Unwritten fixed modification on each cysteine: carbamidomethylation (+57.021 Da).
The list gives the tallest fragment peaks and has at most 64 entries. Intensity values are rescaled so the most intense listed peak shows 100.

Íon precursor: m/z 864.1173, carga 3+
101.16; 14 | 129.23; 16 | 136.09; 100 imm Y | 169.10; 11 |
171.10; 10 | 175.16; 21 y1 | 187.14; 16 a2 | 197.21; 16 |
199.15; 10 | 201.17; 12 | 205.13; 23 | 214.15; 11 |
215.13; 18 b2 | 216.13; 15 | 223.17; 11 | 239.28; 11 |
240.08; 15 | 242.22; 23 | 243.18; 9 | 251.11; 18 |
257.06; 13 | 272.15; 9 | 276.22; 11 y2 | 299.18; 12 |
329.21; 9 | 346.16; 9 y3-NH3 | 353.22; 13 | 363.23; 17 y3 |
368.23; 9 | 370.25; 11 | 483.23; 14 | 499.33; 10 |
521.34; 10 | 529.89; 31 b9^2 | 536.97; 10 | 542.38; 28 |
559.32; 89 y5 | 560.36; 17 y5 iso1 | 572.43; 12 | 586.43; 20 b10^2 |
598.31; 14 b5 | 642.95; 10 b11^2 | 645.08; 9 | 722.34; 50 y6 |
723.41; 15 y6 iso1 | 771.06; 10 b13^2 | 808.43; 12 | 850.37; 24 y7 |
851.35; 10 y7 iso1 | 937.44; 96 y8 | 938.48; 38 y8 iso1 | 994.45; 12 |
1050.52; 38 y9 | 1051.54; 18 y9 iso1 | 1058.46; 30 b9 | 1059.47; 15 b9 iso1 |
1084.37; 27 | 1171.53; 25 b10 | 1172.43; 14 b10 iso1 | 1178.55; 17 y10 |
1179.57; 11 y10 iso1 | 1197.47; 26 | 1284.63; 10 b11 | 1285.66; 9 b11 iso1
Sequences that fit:
1. VDLNRPM[+15.9949]SEILQQLSQYPVSTR: confident, 99%
Modifications: oxidation on M7
Theoretical neutral mass: 2589.3221 Da
Bonds covered: 14 of 21
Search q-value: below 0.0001
Measured neutral mass: 2589.330 Da
Residues whose order the peaks leave open: V1-D2, L3-R5, P6-E9, P18-V19

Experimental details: Sampled organism(s): Salmonella phage SPN3US. Experimental condition: material: cells; medium: M9CA medium with glucose. Digest: trypsin. MS/MS acquired on Orbitrap Fusion Lumos. Fragment masses are of low resolution, good to about 0.5 m/z.